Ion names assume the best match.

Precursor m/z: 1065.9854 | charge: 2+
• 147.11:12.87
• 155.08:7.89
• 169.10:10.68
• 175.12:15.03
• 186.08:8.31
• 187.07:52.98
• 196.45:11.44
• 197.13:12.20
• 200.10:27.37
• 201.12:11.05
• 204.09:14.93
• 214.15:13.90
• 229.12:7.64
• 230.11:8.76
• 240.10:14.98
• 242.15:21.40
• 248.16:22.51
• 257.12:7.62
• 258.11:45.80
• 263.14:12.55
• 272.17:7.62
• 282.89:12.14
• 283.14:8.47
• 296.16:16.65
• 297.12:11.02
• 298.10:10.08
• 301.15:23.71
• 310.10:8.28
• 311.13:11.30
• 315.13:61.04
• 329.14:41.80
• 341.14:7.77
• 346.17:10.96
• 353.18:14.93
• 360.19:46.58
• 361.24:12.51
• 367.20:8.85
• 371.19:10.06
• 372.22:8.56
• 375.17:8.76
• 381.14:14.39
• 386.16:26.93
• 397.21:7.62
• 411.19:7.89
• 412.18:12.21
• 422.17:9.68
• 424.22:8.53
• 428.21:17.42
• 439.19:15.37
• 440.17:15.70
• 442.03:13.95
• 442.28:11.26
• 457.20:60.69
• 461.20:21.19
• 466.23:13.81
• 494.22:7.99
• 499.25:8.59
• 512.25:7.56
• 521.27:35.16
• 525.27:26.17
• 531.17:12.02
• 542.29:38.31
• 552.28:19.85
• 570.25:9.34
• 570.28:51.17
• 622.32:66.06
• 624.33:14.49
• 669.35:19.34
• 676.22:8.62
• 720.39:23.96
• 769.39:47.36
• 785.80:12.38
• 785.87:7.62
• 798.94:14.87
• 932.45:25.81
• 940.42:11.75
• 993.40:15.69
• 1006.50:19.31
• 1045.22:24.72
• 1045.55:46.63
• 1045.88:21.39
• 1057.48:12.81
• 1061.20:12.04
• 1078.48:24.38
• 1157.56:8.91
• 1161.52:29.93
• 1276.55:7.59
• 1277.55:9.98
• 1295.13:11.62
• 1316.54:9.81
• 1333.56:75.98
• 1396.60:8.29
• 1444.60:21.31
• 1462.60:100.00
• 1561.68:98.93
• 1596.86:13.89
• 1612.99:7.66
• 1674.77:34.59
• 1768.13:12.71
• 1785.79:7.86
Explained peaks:
- 1462.60: y12
- 1561.68: y13
- 1333.56: y11
- 622.32: y5
- 315.13: internal GEQ
- 457.20: b5
- 187.07: internal GE
- 570.28: b6
- 769.39: y6
- 258.11: internal EQ
- 329.14: b4
- 542.29: a6
- 521.27: y4
- 1674.77: y14
- 1161.52: y9
- 200.10: b3
- 386.16: internal AGEQ
- 932.45: y7
- 301.15: a4
- 248.16: y2
- 242.15: internal QI
- 1444.60: y12-H2O
- 552.28: b6-H2O
- 669.35: b7
- 428.21: internal GEQI
- 440.17: b5-NH3
- 439.19: b5-H2O
- 240.10: internal EQ-H2O
- 353.18: internal EQI-H2O
- 214.15: internal QI-CO
- 147.11: y1
- 361.24: y3
- 311.13: b4-H2O
- 201.12: internal VE-CO
- 297.12: internal GEQ-H2O
- 371.19: internal EQI
- 1277.55: y10 iso1
- 1316.54: y11-NH3
- 230.11: internal EQ-CO
- 375.17: internal TC[+57.0215]I
- 1785.79: y15-NH3
- 229.12: internal VE
- 1276.55: y10
Proposed sequence: AAGEQIVEGDNDYFTC[+57.0215]ITK
Probability correct: 0.99
Close rivals: -
Mods: carbamidomethylation on C16 | Formula: C91H139N23O34S | Calculated mass: 2129.9575 Da | Precursor mass error: -0.6 ppm | Measured neutral mass: 2129.956 Da | Order not shown by the fragments: A1-G3, N11-D12

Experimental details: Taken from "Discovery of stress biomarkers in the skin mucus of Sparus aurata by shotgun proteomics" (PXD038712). The specimen is from Sparus aurata. Sample conditions: material: skin mucus; treatment: hypoxia. The enzyme used for digestion was trypsin. Which instrument? Q Exactive.